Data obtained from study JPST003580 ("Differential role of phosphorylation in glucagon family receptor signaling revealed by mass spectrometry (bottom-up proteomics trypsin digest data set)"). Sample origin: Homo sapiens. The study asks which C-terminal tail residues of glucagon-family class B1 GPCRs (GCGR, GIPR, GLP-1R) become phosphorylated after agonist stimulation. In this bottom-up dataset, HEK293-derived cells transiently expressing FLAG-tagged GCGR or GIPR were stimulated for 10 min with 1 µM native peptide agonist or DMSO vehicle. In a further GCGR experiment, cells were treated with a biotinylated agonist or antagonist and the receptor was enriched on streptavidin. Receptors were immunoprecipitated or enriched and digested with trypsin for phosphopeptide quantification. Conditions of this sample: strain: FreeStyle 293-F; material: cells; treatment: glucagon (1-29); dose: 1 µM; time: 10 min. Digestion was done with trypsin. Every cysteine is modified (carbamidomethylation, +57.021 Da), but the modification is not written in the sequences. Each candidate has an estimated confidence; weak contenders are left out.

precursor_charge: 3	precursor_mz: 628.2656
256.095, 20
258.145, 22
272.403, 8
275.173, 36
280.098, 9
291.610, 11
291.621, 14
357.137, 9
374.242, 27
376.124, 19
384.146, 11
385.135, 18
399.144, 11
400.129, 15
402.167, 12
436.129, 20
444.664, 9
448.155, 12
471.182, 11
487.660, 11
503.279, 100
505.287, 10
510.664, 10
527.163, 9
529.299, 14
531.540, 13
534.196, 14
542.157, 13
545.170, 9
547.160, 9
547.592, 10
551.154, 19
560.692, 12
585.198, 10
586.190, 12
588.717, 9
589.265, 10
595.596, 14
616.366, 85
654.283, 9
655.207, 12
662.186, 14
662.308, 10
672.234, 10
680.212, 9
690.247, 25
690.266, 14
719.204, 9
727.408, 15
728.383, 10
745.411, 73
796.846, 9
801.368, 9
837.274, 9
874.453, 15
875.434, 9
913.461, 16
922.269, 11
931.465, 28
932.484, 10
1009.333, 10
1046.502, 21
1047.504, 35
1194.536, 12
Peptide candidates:
* DASQCQM[Oxidation]DGEEIEVQK [99%]
Formula: C73H119N21O33S2
Explained intensity: 55%
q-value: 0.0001
Source protein: Glucagon receptor (GCGR, P47871)
Protein positions: 117-132
Measured neutral mass: 1881.775 Da
Order not shown by the fragments: D1-Q4, C5-Q6, Q15-K16
Peaks accounted for: {"y4": 503.279, "y5": 616.366, "y6": 745.411, "y2": 275.173, "y8": 931.465, "y3": 374.242, "b6": 690.247, "y2-NH3": 258.145, "y9": 1046.502, "b3-H2O": 256.095, "int(CQM[Oxidation])": 436.129, "b4-NH3": 385.135, "y8-H2O": 913.461, "y6-H2O": 727.408, "y7": 874.453, "b4": 402.167, "b4-H2O": 384.146, "y6-NH3": 728.383, "b6-H2O": 672.234, "b9": 1009.333, "b7": 837.274, "b5-NH3": 545.170, "y13-NH3(2+)": 796.846}